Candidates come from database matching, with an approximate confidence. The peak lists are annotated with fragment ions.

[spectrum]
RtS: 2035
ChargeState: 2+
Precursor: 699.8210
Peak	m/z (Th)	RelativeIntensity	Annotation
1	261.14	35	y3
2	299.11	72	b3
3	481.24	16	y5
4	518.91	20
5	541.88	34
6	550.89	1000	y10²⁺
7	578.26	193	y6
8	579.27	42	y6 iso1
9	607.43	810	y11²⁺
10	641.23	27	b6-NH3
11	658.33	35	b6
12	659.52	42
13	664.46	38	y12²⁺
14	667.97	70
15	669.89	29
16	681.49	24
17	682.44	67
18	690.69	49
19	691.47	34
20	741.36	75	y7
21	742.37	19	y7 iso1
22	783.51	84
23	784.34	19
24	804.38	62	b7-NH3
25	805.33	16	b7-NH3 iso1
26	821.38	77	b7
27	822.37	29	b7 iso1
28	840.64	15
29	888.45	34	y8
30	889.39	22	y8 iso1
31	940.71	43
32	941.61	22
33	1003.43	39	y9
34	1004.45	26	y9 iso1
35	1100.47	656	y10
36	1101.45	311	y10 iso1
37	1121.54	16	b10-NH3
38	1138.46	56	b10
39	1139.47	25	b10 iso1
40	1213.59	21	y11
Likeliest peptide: ANLPDM(ox)YPGYGGK
Probability: 99%
Intensity explained: 87% | Cleavages seen: 9 of 12 | Neutral mass: 1397.627 Da | Order not fixed by the main ion series: G9-Y10, G11-K13

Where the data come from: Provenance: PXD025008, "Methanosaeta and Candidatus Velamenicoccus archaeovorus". Recorded for this sample: run type: fraction series; organism: Methanosaeta and Candidatus Velamenicoccus archaeovorus (enrichment culture); material: cells; medium: methanogenic medium with limonene as carbon source; extract: 10 000 S pellet (10kS cells); fraction: gel slice 01. Digestion was done with trypsin. Data were collected with CID fragmentation on LTQ Orbitrap Velos. Fragment tolerance: 0.5 m/z.